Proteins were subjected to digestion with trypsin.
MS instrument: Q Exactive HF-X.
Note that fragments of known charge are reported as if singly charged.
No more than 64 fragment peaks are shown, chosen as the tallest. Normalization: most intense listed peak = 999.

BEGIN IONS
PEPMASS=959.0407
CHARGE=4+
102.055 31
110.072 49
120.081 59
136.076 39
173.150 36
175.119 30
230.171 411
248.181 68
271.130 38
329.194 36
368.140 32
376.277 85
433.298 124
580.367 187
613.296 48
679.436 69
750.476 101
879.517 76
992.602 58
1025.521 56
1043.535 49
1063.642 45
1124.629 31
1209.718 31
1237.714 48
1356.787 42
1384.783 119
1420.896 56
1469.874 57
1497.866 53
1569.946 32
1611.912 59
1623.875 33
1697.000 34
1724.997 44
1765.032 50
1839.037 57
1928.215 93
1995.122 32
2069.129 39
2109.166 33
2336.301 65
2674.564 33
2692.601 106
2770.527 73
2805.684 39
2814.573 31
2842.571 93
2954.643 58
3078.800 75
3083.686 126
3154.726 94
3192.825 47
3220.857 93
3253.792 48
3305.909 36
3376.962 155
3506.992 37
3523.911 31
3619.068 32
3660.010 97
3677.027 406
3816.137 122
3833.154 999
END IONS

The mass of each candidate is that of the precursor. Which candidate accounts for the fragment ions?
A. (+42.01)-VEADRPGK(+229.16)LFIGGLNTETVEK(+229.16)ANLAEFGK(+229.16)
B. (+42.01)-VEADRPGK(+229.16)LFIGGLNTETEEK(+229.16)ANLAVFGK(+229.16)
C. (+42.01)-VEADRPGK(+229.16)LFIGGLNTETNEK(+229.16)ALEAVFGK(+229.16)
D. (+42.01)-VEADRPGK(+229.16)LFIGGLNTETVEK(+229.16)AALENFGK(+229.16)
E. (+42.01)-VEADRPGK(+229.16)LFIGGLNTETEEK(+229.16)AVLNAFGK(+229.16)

C. Matched b and y fragment ions: 20 for A, 24 for B, 30 for C, 20 for D and 20 for E.

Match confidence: 99%
Peaks accounted for: y1 = 376.277, y2 = 433.298, y3 = 580.367, y4 = 679.436, y5 = 750.476, y6 = 879.517, y7 = 992.602, y8 = 1063.642, y9 = 1420.896, y12 = 1765.032, y14 = 1995.122, y15 = 2109.166, y18 = 2336.301, y24 = 3220.857, y25 = 3376.962, b2 = 271.130, b5 = 613.296, b8 = 1124.629, b9 = 1237.714, b10 = 1384.783, b11 = 1497.866, b13 = 1611.912, b14 = 1724.997, b15 = 1839.037, b17 = 2069.129, b21 = 2770.527, b23 = 2954.643, b24 = 3083.686, b25 = 3154.726, b26 = 3253.792, a9 = 1209.718, a10 = 1356.787, a11 = 1469.874, a14 = 1697.000, precursor = 3833.154, Imm-E = 102.055, Imm-F = 120.081, intact tag = 230.171